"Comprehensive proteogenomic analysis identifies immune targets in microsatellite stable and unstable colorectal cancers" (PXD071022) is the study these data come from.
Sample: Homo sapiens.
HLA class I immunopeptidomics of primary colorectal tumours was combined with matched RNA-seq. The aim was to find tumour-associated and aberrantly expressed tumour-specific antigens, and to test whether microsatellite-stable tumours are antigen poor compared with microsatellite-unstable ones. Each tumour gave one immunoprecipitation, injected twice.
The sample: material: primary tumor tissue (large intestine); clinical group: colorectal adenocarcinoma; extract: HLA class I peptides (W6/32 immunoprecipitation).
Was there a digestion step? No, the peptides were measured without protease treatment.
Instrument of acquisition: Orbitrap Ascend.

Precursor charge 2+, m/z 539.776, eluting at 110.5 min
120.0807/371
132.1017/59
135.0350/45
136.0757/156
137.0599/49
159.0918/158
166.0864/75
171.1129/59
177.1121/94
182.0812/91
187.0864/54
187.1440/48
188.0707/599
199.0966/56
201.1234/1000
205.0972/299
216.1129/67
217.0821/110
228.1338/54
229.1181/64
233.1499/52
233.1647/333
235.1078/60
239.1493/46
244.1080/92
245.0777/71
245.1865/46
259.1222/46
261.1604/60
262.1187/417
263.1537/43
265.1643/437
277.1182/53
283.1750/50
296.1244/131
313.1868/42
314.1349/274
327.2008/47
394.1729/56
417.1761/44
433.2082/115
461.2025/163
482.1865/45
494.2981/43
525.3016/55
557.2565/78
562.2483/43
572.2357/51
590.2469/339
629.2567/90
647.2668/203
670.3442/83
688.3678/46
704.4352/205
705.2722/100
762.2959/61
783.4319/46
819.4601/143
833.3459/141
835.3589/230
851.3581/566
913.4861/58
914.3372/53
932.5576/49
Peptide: DELQAILNY
Confidence: 0.90
Not ruled out: none
Calculated mass: 1077.5342 Da; Matched intensity: 9%; From protein: Lipopolysaccharide-responsive and beige-like anchor protein (LRBA, P50851); Location: 675-683; Organism: Homo sapiens; Precursor neutral mass: 1077.537 Da; Order not shown by the fragments: D1-E2, L3-A5
Peak labels: 182.0812: y1 +Y | 296.1244: y2 +N | 245.0777: b2 +DE | 557.2565: b5 +LQA | 670.3442: b6 +I | 783.4319: b7 +L | 217.0821: a2 | 136.0757: immonium Y